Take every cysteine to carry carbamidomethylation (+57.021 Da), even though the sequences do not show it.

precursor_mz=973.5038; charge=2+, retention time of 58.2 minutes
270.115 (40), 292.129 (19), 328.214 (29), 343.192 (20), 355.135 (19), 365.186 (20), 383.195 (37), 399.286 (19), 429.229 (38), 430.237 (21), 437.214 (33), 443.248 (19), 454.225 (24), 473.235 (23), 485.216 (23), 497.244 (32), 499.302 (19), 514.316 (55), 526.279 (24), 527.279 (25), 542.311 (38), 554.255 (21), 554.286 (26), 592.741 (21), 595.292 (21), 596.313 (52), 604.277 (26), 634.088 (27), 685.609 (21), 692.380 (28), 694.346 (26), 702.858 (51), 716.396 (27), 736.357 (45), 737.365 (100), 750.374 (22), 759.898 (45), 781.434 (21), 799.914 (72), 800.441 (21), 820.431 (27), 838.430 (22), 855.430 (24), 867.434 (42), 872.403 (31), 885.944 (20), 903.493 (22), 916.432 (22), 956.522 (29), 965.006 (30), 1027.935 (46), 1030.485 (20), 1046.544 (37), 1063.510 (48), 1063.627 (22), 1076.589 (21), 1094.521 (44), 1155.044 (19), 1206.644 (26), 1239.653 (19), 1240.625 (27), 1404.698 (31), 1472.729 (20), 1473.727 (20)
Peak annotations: 270.115 [y2 +HN], 383.195 [y3 +I], 497.244 [y4 +N], 596.313 [y5 +V], 838.430 [y7 +EI], 1404.698 [y12], 702.858 [y12++], 867.434 [y15++ +TDL], 429.229 [b4], 542.311 [b5 +L], 365.186 [y3-H2O], 820.431 [y7-H2O], 694.346 [y12-NH3++], 514.316 [a5], 965.006 [p-NH3++]
Suggested sequence: LVTDLPNVQQEIVNIHN 0.75

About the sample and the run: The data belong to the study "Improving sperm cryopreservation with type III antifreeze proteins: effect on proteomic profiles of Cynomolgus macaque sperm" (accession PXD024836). Recorded for this sample: organism: Macaca fascicularis; material: sperm. Protease: trypsin. The instrument in this experiment was timsTOF Pro.